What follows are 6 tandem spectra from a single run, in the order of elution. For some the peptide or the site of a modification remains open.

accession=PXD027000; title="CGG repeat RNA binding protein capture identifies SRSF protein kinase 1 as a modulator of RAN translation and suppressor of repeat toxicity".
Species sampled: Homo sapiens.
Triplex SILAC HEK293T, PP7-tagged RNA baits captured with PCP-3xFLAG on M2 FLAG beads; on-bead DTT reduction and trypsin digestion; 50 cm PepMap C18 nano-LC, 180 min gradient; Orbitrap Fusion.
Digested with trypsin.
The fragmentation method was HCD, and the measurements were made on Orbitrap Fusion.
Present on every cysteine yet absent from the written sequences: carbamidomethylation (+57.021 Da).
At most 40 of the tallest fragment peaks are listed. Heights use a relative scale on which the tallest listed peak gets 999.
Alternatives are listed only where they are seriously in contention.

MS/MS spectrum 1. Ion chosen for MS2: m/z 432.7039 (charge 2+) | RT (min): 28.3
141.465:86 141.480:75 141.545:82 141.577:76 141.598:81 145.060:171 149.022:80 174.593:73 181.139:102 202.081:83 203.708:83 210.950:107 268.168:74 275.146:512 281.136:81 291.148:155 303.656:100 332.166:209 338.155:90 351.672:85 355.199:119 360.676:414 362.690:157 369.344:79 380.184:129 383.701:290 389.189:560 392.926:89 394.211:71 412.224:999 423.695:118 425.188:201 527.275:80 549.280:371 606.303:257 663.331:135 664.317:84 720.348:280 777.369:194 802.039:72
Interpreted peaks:
181.14 y1
268.17 y2
355.20 y3
412.22 y4
549.28 y5
275.15 y5^2+
606.30 y6
303.66 y6^2+
663.33 y7
332.17 y7^2+
720.35 y8
360.68 y8^2+
777.37 y9
389.19 y9^2+
145.06 b2
202.08 b3
394.21 y4-18
351.67 y8-18^2+
380.18 y9-18^2+
423.70 p-18^2+
Interpretation: SGGGGHGSSR[Label:13C(6)]
Posterior probability: 0.99
Other candidates: none in contention
Matched intensity: 70%
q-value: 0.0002
From protein: ATP-dependent RNA helicase DDX3X (DDX3X, O00571)
Organism: Homo sapiens

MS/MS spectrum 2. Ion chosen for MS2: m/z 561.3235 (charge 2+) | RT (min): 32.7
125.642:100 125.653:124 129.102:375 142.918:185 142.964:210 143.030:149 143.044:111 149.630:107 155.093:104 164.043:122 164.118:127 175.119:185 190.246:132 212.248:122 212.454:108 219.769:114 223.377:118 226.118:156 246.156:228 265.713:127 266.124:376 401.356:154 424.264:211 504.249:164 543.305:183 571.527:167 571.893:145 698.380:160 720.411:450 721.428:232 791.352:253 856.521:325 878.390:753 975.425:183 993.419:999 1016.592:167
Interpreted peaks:
424.26 y4
720.41 y8
856.52 y9
266.12 b2
698.38 b7
Interpretation: HQK[Label:13C(6)15N(2)]PAGAPATK[Label:13C(6)15N(2)]
Posterior probability: 0.55
Other candidates: something else, 0.45

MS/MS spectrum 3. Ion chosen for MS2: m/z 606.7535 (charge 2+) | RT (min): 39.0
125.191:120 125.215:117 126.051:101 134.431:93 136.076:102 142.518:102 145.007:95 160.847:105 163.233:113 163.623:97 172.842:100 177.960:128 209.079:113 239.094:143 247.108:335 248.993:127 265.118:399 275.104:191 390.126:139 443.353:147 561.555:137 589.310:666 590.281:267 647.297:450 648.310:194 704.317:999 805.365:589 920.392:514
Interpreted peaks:
590.28 y6
647.30 y7
704.32 y8
805.37 y9
920.39 y10
275.10 b2-18
390.13 b3-18
265.12 a2
136.08 Y immonium
Interpretation: EYDTGGGSSSSR[Label:13C(6)15N(4)]
Posterior probability: 0.90
Other candidates: none in contention
Matched intensity: 55%
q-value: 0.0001
From protein: RNA-binding protein 15 (RBM15, Q96T37)
Organism: Homo sapiens

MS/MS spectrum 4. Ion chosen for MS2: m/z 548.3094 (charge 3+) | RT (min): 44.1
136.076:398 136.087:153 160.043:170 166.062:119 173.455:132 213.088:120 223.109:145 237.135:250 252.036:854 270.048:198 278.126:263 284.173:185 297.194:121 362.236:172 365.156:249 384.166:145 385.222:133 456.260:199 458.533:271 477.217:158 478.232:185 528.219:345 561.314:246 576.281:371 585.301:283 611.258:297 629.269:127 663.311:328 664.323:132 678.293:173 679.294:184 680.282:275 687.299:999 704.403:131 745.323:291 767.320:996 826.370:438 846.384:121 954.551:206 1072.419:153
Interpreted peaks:
362.24 y3
954.55 y9
237.14 b2
561.31 b6
Interpretation: VHGPGIQSGTTNK[Label:2H(4)]PNK[Label:2H(4)]
Posterior probability: 0.30
Other candidates: something else, 0.70

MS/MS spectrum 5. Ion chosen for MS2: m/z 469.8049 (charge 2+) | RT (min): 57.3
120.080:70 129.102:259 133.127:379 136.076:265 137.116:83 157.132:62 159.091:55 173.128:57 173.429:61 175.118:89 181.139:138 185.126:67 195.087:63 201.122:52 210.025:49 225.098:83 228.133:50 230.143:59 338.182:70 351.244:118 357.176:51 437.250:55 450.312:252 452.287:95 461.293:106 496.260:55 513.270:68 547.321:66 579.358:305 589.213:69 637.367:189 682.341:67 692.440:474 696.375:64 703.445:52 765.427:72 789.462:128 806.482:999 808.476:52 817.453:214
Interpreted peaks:
181.14 y1
351.24 y3
450.31 y4
579.36 y5
692.44 y6
806.48 y7
789.46 y7-17
230.14 b2-17
461.29 p-17^2+
228.13 internal NL
357.18 internal NLE
Interpretation: K[Label:2H(4)]NLEVGIR[Label:13C(6)]
Posterior probability: 0.99
Other candidates: none in contention
Matched intensity: 48%
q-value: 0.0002
From protein: Leydig cell tumor 10 kDa protein homolog (C19orf53, Q9UNZ5)
Organism: Homo sapiens

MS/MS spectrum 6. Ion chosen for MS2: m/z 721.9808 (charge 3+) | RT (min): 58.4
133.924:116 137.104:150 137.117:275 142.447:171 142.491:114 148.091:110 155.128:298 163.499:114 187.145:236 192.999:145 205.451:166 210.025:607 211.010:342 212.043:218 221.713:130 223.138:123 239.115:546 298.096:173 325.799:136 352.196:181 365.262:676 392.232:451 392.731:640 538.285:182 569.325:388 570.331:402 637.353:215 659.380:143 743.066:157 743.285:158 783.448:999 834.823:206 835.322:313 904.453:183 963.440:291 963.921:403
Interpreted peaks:
155.13 y1
365.26 y3
239.12 b2
834.82 b13^2+
137.12 y1-18
835.32 b13^2+ isotope
Interpretation: THHCSEEK[Label:13C(6)15N(2)]EDEDYMPIK[Label:13C(6)15N(2)]
Posterior probability: 0.85
Other candidates: something else, 0.15
Matched intensity: 23%
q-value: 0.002
From protein: Peptidyl-prolyl cis-trans isomerase-like 4 (PPIL4, Q8WUA2)
Organism: Homo sapiens